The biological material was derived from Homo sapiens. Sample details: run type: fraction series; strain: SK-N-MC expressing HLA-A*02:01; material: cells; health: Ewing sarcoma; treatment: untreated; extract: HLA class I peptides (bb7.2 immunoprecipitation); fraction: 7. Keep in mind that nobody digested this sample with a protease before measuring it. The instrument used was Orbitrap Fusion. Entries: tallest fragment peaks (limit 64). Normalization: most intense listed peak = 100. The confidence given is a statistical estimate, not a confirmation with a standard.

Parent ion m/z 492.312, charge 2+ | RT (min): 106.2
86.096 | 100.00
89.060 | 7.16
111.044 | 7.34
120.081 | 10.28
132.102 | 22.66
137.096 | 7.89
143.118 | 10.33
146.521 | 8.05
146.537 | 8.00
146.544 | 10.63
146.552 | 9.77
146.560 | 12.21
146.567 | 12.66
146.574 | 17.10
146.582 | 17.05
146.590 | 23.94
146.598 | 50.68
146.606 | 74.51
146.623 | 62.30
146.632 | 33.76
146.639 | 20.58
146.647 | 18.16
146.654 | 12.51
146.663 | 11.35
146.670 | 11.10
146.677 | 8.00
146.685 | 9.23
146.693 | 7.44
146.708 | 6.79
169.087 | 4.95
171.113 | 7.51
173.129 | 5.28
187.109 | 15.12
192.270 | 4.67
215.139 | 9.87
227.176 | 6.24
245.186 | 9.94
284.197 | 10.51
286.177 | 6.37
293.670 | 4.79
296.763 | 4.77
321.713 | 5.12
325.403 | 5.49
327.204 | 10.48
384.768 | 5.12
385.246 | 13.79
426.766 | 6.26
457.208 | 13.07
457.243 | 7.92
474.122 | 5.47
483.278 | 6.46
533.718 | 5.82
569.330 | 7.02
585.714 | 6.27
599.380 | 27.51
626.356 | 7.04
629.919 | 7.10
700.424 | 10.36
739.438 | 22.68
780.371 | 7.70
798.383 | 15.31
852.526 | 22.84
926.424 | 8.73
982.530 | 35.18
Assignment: GLITPSGILL
ID confidence: 98%
Elemental formula: C46H82N10O13
Theoretical neutral mass: 982.6063 Da
Matched intensity: 29%
Cleavages seen: 7 of 9
Protein match: Glutathione hydrolase 7 (GGT7, Q9UJ14)
Position in protein: 499-508
Order not fixed by the main ion series: G1-L2, P5-S6
Fragment assignments:
86.10: imm L/I
132.10: y1
143.12: a2
171.11: b2
227.18: y2-H2O
245.19: y2
284.20: b3
385.25: b4
569.33: b6
599.38: y6
626.36: b7
700.42: y7
739.44: b8
852.53: b9